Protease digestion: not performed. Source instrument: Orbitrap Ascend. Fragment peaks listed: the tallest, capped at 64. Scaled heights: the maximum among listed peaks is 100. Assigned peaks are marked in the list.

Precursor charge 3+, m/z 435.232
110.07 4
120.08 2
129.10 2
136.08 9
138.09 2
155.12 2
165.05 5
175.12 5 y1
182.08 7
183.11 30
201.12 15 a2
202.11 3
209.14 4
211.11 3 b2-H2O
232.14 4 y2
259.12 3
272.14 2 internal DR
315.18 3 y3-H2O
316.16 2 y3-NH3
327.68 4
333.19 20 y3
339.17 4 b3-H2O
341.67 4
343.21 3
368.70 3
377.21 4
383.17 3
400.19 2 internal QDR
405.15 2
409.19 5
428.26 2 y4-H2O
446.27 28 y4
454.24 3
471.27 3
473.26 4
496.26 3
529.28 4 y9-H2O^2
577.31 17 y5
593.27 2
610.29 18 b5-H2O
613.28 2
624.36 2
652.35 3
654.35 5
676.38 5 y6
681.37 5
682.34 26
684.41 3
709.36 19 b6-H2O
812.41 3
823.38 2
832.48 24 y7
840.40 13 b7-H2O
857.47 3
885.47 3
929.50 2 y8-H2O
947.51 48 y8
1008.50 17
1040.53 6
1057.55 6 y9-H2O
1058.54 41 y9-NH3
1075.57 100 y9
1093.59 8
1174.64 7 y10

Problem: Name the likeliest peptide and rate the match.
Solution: EVQDRVMLTGR - 99%

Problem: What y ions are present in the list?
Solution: y1, y2, y3, y4, y5, y6, y7, y8, y9 and y10.

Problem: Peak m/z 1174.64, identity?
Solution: The ion y10 gives the peak at m/z 1174.64; it corresponds to the last 10 residues (VQDRVMLTGR), charge 1+.

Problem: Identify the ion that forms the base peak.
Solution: The peak at m/z 1075.57 is y9: the last 9 residues (QDRVMLTGR), charge 1+.